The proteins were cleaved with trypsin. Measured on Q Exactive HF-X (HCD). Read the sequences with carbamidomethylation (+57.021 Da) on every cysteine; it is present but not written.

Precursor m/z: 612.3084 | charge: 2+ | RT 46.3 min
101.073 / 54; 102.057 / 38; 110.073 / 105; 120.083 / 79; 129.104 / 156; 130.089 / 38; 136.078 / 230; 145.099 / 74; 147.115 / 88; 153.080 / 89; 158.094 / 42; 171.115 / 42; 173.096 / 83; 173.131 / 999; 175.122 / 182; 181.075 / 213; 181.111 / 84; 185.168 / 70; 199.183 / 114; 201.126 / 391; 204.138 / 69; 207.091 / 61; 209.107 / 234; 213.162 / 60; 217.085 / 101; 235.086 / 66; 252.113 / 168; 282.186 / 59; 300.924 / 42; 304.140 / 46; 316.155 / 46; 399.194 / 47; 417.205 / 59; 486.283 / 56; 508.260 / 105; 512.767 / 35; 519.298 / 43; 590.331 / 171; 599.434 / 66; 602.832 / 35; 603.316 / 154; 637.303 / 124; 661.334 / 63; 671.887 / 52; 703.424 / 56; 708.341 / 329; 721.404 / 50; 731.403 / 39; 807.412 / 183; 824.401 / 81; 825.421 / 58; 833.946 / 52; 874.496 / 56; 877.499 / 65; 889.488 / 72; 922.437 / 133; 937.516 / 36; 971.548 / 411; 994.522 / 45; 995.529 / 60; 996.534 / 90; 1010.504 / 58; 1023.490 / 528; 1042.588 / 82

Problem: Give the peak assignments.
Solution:
imm E	102.057
imm F	120.083
y1-NH3	158.094
VA internal	171.115
a2	173.131
y1	175.122
b2	201.126
TD internal	217.085
VTD internal	316.155
b4-H2O	399.194
b4	417.205
y4	508.260
y5	637.303
y6	708.341
y7	807.412
y8	922.437
y9	1023.490

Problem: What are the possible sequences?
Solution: {"TVTDVAEAFDR": 0.99}

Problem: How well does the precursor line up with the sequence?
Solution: The calculated value is m/z 612.2988, and the resulting error is +15.7 ppm.

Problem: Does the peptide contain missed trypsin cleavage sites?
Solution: Zero missed sites.

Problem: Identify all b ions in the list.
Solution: b2 and b4.

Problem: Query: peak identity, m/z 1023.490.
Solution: m/z 1023.490 represents y9, namely the last 9 residues (TDVAEAFDR), charge 1+.